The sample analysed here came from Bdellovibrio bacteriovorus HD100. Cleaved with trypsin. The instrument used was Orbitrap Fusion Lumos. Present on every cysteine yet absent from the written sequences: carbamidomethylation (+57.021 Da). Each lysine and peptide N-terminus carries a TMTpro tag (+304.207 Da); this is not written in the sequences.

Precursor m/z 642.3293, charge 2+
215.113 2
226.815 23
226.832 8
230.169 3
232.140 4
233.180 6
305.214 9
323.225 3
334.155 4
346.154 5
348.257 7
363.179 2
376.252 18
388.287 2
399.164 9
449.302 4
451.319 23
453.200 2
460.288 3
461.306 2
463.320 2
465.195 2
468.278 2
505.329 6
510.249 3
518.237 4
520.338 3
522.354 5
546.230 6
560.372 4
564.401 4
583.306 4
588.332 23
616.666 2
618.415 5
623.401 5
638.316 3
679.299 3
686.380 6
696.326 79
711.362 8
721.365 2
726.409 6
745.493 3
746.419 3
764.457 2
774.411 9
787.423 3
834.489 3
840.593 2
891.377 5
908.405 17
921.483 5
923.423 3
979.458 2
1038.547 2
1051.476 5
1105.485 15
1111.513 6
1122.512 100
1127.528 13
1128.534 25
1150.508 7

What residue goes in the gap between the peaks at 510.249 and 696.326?
Gap: 186.077 | Match: tryptophan (W) | Residue mass: 186.079

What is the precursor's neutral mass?
From (m/z − 1.00728) × 2 we get 1282.644 Da.

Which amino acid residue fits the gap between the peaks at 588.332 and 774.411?
The gap amounts to 186.079; the matching residue is tryptophan (W) at residue mass 186.079.

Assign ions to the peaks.
m/z 232.140: y2
m/z 363.179: y3
m/z 510.249: y4
m/z 696.326: y5
m/z 908.405: y7
m/z 376.252: b1
m/z 588.332: b3
m/z 774.411: b4
m/z 921.483: b5
m/z 215.113: y2-17
m/z 346.154: y3-17
m/z 679.299: y5-17
m/z 891.377: y7-17
m/z 348.257: a1
m/z 746.419: a4
m/z 399.164: int PDW
m/z 465.195: int WFM
m/z 305.214: intact tag

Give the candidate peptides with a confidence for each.
APDWFMGR (confidence 99%)

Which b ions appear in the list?
b1, b3, b4 and b5.